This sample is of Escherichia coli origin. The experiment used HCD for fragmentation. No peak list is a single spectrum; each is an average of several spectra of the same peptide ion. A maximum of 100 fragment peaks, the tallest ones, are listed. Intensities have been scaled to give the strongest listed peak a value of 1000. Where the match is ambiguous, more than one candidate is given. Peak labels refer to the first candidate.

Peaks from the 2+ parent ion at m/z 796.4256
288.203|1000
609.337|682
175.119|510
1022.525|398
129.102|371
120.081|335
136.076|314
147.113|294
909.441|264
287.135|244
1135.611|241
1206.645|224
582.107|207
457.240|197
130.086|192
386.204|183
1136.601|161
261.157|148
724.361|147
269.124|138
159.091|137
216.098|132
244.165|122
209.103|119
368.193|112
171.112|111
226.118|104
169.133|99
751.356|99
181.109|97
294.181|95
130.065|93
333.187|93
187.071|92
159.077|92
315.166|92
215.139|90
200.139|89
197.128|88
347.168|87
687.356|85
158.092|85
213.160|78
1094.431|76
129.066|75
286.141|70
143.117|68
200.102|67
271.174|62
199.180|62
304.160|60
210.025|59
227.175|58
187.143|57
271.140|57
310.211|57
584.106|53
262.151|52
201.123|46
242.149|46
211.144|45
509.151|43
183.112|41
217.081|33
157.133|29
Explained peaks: {"175.119": "y1", "262.151": "y2", "333.187": "y3", "609.337": "y5", "724.361": "y6", "909.441": "y8", "1022.525": "y9", "1135.611": "y10", "1206.645": "y11", "159.077": "b2", "287.135": "b3", "386.204": "b4", "457.240": "b5", "158.092": "y1-NH3", "269.124": "b3-H2O", "368.193": "b4-H2O", "143.117": "int(VA-CO)", "171.112": "int(VA)", "187.071": "int(AN(deam))", "199.180": "int(IL-CO)", "216.098": "int(SQ)", "227.175": "int(IL)", "315.166": "int(SQV)", "136.076": "immonium Y", "1136.601": "y10 isotope"}
Proposed peptide: ASQVAILNAN(deam)YIASR, probability 98%
PTMs: deamidation on N10
Formula: C69H114N20O23
Calculated monoisotopic mass: 1590.8366 Da
Explained intensity: 49%
Protein match: Glycine dehydrogenase (decarboxylating) (gcvP, P33195)
Organism: Escherichia coli
Order taken from the database: A1-S2, N8-A9, Y11-I12